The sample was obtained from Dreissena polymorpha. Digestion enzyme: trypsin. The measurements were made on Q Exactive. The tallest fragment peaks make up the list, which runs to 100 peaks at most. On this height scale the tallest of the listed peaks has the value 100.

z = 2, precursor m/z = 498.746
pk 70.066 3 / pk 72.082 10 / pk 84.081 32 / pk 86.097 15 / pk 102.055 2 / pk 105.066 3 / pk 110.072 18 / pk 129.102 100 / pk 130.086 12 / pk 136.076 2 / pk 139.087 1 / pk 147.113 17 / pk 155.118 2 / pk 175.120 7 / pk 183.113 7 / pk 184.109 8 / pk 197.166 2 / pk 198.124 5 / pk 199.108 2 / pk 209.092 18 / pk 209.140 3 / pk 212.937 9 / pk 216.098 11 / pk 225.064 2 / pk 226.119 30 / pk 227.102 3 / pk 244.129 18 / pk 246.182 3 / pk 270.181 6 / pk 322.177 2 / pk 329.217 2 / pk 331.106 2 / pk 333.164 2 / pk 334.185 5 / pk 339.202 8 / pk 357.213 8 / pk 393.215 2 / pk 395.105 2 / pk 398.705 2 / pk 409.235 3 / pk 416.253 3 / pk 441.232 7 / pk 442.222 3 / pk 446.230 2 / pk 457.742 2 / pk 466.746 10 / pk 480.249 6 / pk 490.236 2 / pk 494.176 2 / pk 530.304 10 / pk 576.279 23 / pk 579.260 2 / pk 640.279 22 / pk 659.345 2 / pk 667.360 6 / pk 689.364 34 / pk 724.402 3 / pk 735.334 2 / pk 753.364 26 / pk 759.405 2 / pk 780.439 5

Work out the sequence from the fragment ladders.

Precursor record: m/z 498.746 | charge 2+ | neutral mass 995.477 Da.

Reading from the C-terminal end, the y series starts at water plus a proton (19.018):
y1 147.113: +128.095 = K
y2 246.182: +99.069 = V
y3 393.215: +147.033 = M(+15.99)
y4 480.249: +87.034 = S
y5 640.279: +160.030 = C(+57.02)
y6 753.364: +113.085 = L/I
From: last y ion; to: whole peptide (MH+); difference: 243.12 = maybe D + K, or G + W, or R + S; order not shown

b series, reading in from the N-terminus, initial value a proton (1.007):
b2 244.129: +243.122 = maybe D + K, or R + S; order not shown
b3 357.213: +113.084 = L/I

Putting the steps together: [243.122]LC[Carbamidomethyl]SM[Oxidation]VK. This is not a full sequence. Any L could be I.

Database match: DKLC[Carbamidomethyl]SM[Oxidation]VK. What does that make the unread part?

243.122 Da is DK, whose residues add up to 243.122.
Whole peptide: calculated 995.478 Da, measured 995.477.

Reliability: 99%
Peak assignments:
* 147.113 = y1
* 246.182 = y2
* 393.215 = y3
* 480.249 = y4
* 640.279 = y5
* 753.364 = y6
* 441.232 = y7^2
* 244.129 = b2
* 357.213 = b3
* 129.102 = y1-18
* 130.086 = y1-17
* 416.253 = y4-64
* 576.279 = y5-64
* 689.364 = y6-64
* 409.235 = y7-64^2
* 226.119 = b2-18
* 227.102 = b2-17
* 339.202 = b3-18
* 329.217 = a3
* 466.746 = precursor-64^2
* 490.236 = precursor-17^2
* 395.105 = internal C[Carbamidomethyl]SM[Oxidation]
* 494.176 = internal C[Carbamidomethyl]SM[Oxidation]V
* 72.082 = Imm-V
* 84.081 = Imm-K-17
* 86.097 = Imm-L/I